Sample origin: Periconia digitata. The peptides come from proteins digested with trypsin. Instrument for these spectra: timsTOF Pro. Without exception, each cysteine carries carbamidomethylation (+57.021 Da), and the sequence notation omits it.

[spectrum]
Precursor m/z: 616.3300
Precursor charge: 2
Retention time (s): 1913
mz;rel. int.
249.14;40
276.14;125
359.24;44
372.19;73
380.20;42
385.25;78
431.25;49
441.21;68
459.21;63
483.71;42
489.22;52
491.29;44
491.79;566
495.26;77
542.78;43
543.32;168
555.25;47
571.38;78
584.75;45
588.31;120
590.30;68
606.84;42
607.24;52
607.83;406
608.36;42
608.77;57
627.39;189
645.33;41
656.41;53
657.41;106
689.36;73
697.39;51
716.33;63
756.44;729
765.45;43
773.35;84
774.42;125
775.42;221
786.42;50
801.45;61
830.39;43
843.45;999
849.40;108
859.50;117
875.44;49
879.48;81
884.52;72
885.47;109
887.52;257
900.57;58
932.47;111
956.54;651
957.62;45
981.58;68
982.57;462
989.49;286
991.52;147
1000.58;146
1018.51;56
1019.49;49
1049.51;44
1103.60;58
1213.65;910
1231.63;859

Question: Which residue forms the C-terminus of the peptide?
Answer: Arginine (R)

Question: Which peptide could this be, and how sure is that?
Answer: QFLSEELPIR
Confidence: secure

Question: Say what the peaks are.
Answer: 276.14 b2 | 372.19 b3-NH3 | 385.25 y3 | 607.83 prec-NH3 2+ | 627.39 y5 | 716.33 b6-H2O | 756.44 y6 | 830.39 b7-NH3 | 843.45 y7 | 956.54 y8 | 1103.60 y9

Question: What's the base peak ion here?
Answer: The ion at m/z 843.45 is y7, corresponding to the last 7 residues (SEELPIR), charge 1+.

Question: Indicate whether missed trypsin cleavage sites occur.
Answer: Zero missed sites.

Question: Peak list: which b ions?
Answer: b2.